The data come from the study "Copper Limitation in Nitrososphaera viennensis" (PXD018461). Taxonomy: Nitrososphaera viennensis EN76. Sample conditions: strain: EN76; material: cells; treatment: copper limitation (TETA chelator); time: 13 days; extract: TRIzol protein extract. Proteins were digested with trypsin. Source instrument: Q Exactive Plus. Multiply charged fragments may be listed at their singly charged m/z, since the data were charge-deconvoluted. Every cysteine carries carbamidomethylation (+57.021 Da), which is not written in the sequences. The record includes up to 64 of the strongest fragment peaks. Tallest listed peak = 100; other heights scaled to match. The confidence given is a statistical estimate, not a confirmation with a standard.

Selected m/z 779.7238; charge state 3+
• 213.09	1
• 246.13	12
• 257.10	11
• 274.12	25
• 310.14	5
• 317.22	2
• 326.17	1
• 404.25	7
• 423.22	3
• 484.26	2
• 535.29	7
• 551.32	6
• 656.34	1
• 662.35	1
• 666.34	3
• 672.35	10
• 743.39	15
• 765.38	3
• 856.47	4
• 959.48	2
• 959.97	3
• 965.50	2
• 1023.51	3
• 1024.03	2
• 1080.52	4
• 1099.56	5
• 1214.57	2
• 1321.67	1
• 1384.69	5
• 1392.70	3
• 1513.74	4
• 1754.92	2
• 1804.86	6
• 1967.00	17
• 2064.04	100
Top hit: ICPPDLKEGLDDQIAHMSGIK (99%)
Theoretical neutral mass: 2336.1505 Da | Mass error: -0.4 ppm | Backbone bonds with an ion: 13 of 20 | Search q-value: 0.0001 | Protein: Mannosyl-3-phosphoglycerate synthase (mngA, A0A060HDM7) | Residues: 338-358 | Neutral mass: 2336.150 Da | Order not fixed by the main ion series: I1-C2, P4-D5, L6-K7, G9-L10, D12-Q13, G19-K21
Ions assigned:
y19 2064.04
b2 274.12
y18 1967.00
y7 743.39
a2 246.13
y6 672.35
y4 404.25
y5 535.29
internal PPDLK 551.32
internal PPD 310.14
y10 1099.56
y13 1384.69
y14 1513.74
y8 856.47
y19-H2O 2+ 1023.51
internal PPDL 423.22
y16 1754.92
y3 317.22
y11 1214.57
y9-NH3 2+ 484.26
y18 3+ 656.34
internal PDL 326.17
internal PD 213.09